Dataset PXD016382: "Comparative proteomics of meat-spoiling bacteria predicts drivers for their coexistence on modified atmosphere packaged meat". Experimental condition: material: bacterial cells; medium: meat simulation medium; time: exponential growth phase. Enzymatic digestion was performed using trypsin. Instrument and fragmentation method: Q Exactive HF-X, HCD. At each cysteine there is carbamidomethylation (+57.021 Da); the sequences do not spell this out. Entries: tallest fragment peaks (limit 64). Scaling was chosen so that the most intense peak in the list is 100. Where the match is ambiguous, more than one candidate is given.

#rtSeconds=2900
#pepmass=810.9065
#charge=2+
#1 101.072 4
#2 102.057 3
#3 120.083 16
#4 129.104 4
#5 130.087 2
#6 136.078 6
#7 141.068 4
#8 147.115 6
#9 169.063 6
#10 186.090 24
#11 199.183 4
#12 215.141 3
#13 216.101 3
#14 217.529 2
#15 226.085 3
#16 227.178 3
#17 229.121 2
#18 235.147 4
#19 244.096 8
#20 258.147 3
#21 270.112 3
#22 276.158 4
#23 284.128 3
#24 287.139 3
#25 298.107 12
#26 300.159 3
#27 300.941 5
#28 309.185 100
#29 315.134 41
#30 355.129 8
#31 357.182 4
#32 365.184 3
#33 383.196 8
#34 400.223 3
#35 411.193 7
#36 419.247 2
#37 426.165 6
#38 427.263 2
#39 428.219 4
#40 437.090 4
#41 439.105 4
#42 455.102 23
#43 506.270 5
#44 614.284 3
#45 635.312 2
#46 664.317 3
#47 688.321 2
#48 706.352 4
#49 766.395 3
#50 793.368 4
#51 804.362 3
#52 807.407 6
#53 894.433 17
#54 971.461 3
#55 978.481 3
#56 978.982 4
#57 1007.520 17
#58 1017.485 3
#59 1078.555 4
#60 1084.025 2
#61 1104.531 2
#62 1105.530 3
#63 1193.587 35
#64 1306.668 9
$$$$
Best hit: ANELN[+0.9840]ALSTAEMVEK
P(correct): 0.99
Mods: deamidation on N5 | Formula: C67H113N17O27S | Theoretical neutral mass: 1619.7713 Da | Matched intensity: 50% | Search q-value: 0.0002 | Precursor neutral mass: 1619.798 Da | Order not fixed by the main ion series: A1-N2, M12-V13
Ions assigned:
ion	m/z
E immonium	102.057
y1-H2O	129.104
y1-NH3	130.087
y1	147.115
b2-NH3	169.063
b2	186.090
int NE-CO	216.101
int NE-H2O	226.085
int LN[+0.9840]	229.121
int NE	244.096
y2-H2O	258.147
y2	276.158
a3	287.139
b3-NH3	298.107
int LN[+0.9840]A	300.159
b3	315.134
int NEL	357.182
a4	400.223
b4-NH3	411.193
b4	428.219
y4	506.270
b6	614.284
y5	635.312
y6	706.352
y7	807.407
y8	894.433
y9	1007.520
y10	1078.555
y11	1193.587
y12	1306.668